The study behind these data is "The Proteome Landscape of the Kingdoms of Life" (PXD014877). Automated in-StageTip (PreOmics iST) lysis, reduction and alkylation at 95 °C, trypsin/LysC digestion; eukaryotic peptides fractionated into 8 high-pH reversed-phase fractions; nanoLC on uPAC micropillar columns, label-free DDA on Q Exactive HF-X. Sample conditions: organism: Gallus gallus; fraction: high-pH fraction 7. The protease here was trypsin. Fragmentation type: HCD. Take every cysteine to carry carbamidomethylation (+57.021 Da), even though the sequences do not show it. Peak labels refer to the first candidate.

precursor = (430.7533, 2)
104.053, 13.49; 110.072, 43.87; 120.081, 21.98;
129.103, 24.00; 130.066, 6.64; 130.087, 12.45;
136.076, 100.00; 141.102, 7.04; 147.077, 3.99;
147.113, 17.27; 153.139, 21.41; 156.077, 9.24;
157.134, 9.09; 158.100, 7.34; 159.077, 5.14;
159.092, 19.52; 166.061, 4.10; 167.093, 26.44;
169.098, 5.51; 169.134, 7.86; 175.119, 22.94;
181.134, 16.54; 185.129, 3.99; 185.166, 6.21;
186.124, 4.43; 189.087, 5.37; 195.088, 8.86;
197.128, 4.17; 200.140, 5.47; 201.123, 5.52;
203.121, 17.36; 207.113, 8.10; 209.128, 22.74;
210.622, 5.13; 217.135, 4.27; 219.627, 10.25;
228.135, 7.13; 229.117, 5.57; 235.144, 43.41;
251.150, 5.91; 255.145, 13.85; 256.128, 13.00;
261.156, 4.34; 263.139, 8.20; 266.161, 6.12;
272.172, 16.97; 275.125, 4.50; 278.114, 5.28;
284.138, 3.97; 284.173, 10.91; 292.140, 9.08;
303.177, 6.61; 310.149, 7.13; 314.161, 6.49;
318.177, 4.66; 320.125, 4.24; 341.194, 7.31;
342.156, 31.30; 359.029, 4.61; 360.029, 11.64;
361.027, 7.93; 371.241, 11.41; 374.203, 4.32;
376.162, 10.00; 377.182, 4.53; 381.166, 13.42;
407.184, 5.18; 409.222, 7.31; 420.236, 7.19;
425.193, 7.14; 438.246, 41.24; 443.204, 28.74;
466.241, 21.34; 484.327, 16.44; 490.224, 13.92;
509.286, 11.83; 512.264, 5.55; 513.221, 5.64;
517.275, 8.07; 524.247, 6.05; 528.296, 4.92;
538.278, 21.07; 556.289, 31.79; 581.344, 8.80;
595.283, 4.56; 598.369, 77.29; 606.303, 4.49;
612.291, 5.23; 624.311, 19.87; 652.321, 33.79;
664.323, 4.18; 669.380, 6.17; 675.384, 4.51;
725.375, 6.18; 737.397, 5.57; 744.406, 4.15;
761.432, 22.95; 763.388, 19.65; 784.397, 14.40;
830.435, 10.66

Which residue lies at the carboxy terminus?
Arginine, i.e. R.

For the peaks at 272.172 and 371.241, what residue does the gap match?
It works out to 99.069, which fits valine (V) (residue mass 99.068).

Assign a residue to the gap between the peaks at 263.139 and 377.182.
The distance between the peaks is 114.043, which fits the residue mass of asparagine (N), 114.043.

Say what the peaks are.
175.119,y1 +R
272.172,y2 +P
371.241,y3 +V
484.327,y4 +L
598.369,y5 +N
761.432,y6 +Y
263.139,b2 +VY
377.182,b3 +N
255.145,y2-NH3
581.344,y5-NH3
744.406,y6-NH3
235.144,a2
136.076,Y immonium

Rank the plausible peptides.
1. VYNLVPR: 99%

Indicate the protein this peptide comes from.
DNA replication licensing factor MCM4 (MCM4, P33991, Homo sapiens), residues 523 to 529; the same sequence is also encoded elsewhere (other genes: 15).

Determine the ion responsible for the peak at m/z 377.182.
The ion b3 accounts for m/z 377.182: the first 3 residues (VYN), charge 1+.